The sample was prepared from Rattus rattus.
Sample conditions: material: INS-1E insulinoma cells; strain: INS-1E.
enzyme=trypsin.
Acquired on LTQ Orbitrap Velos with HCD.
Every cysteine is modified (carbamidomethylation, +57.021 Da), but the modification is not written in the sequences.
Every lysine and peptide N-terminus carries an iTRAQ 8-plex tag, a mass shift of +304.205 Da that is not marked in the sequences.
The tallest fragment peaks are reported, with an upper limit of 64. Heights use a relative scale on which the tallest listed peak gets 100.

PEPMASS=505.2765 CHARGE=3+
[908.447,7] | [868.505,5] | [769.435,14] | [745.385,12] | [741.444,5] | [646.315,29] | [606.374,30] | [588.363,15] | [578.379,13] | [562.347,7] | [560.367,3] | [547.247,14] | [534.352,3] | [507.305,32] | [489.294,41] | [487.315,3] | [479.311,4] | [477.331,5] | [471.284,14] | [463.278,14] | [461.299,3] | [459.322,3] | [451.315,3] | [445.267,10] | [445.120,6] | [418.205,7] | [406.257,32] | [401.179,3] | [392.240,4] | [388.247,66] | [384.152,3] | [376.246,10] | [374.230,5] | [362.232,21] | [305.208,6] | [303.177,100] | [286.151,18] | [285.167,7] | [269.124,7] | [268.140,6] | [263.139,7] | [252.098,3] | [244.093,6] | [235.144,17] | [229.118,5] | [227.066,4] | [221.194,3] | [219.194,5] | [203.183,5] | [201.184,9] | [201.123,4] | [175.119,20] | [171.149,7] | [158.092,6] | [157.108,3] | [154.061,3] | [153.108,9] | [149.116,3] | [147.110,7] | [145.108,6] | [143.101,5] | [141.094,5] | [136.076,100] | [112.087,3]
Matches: {"TTVYVVEDQR": "99%"}
Modifications: only the fixed ones
Calculated mass: 1512.8091 Da
Precursor mass error: -0.9 ppm
Backbone bonds with an ion: 9 of 9
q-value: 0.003
Source protein: Cysteine-rich and transmembrane domain-containing protein 1 (Cystm1, D3ZR95)
Protein positions: 95-104
Measured neutral mass: 1512.808 Da
What each peak is:
y1	175.119
y2	303.177
y3	418.205
y4	547.247
y5	646.315
y6	745.385
y7	908.447
b1	406.257
b2	507.305
b3	606.374
b4	769.435
b5	868.505
y1-H2O	157.108
y1-NH3	158.092
y2-H2O	285.167
y2-NH3	286.151
y3-NH3	401.179
b2-H2O	489.294
b3-H2O	588.363
a2	479.311
a3	578.379
a4	741.444
int. TV	201.123
int. VE	229.118
int. VY-CO	235.144
int. DQ	244.093
int. VY	263.139
R-NH3 immonium	112.087
Y immonium	136.076
tag ion	305.208